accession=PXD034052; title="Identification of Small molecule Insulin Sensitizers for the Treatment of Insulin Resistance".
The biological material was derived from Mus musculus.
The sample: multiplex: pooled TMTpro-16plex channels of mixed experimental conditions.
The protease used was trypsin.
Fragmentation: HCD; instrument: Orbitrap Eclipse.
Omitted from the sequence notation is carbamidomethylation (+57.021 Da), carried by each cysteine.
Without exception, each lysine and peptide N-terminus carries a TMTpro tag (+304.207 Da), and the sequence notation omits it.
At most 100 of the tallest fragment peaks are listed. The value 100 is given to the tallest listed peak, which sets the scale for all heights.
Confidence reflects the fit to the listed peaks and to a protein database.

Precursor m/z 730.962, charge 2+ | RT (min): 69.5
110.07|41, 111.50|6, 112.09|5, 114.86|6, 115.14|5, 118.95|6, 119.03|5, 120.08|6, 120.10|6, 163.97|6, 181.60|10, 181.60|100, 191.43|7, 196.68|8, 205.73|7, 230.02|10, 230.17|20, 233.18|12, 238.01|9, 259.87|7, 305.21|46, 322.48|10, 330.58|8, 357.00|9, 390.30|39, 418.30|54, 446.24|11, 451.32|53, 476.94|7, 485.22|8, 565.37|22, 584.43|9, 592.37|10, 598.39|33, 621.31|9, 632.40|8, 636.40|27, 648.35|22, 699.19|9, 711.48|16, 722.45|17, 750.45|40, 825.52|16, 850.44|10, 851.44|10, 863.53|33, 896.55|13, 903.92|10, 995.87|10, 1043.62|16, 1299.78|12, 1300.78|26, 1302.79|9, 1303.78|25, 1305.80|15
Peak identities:
imm. F 120.08
whole tag 305.21
a1 390.30
b1 418.30
int. FANL 446.24
y1 451.32
b2 565.37
y2 598.39
b3 636.40
y3 711.48
prec-NH3²⁺ 722.45
b4 750.45
y4 825.52
b5 863.53
y5 896.55
y6 1043.62
Best candidate: IFANLFK
Reliability: almost certain, 99%
PTMs: only the fixed ones | Formula: C59[13C]14H115N11[15N]4O15 | Calculated mass: 1459.9048 Da | Bonds covered: 6 of 6 | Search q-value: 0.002 | Neutral mass: 1459.909 Da